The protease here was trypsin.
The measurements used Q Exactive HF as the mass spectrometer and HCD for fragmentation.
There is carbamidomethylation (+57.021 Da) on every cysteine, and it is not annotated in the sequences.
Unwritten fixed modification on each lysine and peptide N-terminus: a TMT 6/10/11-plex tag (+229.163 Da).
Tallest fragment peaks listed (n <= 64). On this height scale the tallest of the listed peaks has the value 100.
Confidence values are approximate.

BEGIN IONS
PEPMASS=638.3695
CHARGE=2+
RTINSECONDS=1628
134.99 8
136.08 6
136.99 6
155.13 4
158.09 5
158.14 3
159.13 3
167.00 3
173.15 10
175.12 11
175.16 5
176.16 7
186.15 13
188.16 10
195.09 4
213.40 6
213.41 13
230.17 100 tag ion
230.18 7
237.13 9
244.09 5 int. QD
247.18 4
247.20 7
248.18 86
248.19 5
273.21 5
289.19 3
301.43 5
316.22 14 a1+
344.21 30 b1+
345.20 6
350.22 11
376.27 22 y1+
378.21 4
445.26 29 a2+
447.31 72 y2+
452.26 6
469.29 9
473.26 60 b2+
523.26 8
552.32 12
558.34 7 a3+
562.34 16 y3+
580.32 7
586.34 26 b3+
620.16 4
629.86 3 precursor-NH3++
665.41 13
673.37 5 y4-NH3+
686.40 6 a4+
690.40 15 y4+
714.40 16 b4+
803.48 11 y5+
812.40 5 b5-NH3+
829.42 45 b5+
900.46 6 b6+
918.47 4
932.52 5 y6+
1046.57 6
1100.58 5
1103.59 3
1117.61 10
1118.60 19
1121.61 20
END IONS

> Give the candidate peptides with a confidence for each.
NELQDAK 0.99